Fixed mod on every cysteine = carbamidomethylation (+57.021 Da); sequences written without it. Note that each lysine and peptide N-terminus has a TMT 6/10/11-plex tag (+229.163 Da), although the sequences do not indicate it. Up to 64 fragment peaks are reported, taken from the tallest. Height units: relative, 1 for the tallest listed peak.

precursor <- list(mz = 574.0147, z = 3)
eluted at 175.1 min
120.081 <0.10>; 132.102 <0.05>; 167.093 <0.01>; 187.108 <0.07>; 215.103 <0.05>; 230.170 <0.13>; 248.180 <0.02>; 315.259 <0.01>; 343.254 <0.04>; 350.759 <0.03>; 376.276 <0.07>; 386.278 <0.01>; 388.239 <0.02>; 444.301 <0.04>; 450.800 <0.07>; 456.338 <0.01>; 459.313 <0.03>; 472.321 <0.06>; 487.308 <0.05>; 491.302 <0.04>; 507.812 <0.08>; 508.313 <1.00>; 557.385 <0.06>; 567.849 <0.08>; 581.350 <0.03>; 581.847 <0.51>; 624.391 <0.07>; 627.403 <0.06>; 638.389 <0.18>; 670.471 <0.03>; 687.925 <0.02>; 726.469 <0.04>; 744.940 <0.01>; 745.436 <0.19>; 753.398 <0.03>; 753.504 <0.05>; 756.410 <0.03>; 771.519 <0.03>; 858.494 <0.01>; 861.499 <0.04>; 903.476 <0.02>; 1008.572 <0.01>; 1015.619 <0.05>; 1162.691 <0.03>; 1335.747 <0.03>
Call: LKAEDFIVDVI (prob. 99%)
Precursor mass error: -0.1 ppm
Cleavages seen: 10 of 10
Taxon: Homo sapiens
Neutral mass: 1719.022 Da
Order taken from the database: none
Identified fragments: imm F (120.081) | y1 (132.102) | int(VD-CO) (187.108) | int(VD) (215.103) | whole tag (230.170) | a1 (315.259) | b1 (343.254) | b2++ (350.759) | b3++ (386.278) | b4++ (450.800) | b5++ (508.313) | b6++ (581.847) | b7++ (638.389) | b8++ (687.925) | b9++ (745.436) | b5 (1015.619) | b6 (1162.691)

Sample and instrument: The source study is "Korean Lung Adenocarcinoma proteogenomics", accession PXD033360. The sample was taken from Homo sapiens. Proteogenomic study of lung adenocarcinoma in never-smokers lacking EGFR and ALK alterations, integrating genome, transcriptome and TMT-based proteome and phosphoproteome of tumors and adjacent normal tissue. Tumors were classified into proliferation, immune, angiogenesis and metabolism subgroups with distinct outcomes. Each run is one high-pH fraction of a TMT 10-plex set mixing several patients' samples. Proteolysis was carried out with trypsin. These are HCD spectra acquired on Q Exactive.